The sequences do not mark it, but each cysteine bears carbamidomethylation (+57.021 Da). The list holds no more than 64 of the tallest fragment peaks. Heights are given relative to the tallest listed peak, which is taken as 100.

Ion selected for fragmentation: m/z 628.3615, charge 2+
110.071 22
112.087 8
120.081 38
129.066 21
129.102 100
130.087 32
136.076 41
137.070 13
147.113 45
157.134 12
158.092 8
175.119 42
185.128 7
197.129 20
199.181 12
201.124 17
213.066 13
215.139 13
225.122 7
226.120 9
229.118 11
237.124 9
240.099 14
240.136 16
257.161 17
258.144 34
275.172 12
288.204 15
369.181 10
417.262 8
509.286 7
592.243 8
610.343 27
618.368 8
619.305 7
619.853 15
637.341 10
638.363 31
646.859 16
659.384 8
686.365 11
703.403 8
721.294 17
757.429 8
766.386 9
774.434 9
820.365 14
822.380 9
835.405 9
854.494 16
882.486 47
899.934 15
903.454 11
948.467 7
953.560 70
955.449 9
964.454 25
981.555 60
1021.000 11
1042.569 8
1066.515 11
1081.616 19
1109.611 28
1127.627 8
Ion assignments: {"147.113": "y(1)", "275.172": "y(2)", "618.368": "y(5)", "225.122": "b(2)", "369.181": "b(4)", "638.363": "b(6)", "882.486": "b(8)", "981.555": "b(9)", "1109.611": "b(10)", "129.102": "y(1)-H2O", "130.087": "y(1)-NH3", "257.161": "y(2)-H2O", "258.144": "y(2)-NH3", "197.129": "a(2)", "854.494": "a(8)", "953.560": "a(9)", "1081.616": "a(10)", "619.853": "precursor-NH3^2+", "112.087": "R-NH3 immonium", "120.081": "F immonium"}
Shortlist:
* (-17.03)-QIGSLRPFVQK, probability 99%
Modified residues: cyclisation to pyroglutamate on the N-terminus | Formula: C58H94N16O15 | Calculated monoisotopic mass: 1254.7085 Da | Precursor error: -0.0 ppm | Matched intensity: 51% | Bonds covered: 6 of 10 | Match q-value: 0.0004 | Order not fixed by the main ion series: Q1-I2, G3-S4, L5-R6, P7-F8

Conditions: The sample is from Homo sapiens. Conditions of this sample: material: integrin adhesion complexes from keratinocytes; time: 72 h culture; extract: DTBP-crosslinked integrin adhesion complex isolation, in-gel trypsin digestion. Enzyme: trypsin. Analysis was carried out on Q Exactive HF.